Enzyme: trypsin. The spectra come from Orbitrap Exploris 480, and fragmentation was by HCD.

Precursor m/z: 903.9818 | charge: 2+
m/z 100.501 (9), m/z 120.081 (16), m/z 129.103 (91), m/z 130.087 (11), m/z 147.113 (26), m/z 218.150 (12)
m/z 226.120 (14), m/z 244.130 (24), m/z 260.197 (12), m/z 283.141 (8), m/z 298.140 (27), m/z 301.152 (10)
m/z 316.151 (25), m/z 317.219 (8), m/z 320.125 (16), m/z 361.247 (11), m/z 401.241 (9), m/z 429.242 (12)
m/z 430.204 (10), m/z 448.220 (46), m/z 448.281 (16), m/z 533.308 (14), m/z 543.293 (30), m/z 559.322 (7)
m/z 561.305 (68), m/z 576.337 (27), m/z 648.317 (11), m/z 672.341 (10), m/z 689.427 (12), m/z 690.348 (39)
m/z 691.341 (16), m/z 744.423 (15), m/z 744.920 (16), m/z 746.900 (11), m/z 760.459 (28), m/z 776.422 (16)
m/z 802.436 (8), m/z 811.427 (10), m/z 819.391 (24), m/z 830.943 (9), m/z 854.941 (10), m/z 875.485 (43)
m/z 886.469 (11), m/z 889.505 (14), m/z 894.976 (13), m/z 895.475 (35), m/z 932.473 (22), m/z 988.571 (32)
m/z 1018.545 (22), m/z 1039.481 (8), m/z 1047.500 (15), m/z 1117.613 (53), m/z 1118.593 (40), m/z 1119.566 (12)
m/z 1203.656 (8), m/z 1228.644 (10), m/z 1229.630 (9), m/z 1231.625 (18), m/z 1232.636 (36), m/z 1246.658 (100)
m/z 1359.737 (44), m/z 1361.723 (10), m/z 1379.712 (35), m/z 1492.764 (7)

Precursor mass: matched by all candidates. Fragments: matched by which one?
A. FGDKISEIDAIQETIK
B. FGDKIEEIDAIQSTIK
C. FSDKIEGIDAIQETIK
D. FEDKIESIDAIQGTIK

It is B, FGDKIEEIDAIQSTIK. Matches (b and y ions) = 9 for A, 21 for B, 3 for C and 3 for D.

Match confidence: high, 99%
Annotation:
147.113 → y1 +K
260.197 → y2 +I
361.247 → y3 +T
448.281 → y4 +S
576.337 → y5 +Q
689.427 → y6 +I
760.459 → y7 +A
875.485 → y8 +D
988.571 → y9 +I
1117.613 → y10 +E
1246.658 → y11 +E
1359.737 → y12 +I
744.423 → y13++ +K
320.125 → b3 +FGD
448.220 → b4 +K
561.305 → b5 +I
690.348 → b6 +E
819.391 → b7 +E
932.473 → b8 +I
1047.500 → b9 +D
1231.625 → b11 +AI
129.103 → y1-H2O
130.087 → y1-NH3
429.242 → y8-H2O++
1228.644 → y11-H2O
1229.630 → y11-NH3
543.293 → b5-H2O
672.341 → b6-H2O
533.308 → a5
894.976 → p-H2O++
895.475 → p-NH3++
244.130 → internal DK
301.152 → internal GDK
120.081 → immonium F
744.920 → y13++ M+1
Probably mixed in: VSEIFDVELKESDVAK [z=2] - y2 218.150, b3 316.151, y3 317.219, y7 776.422, y8 889.505, y9 1018.545, y11 1232.636, y12 1379.712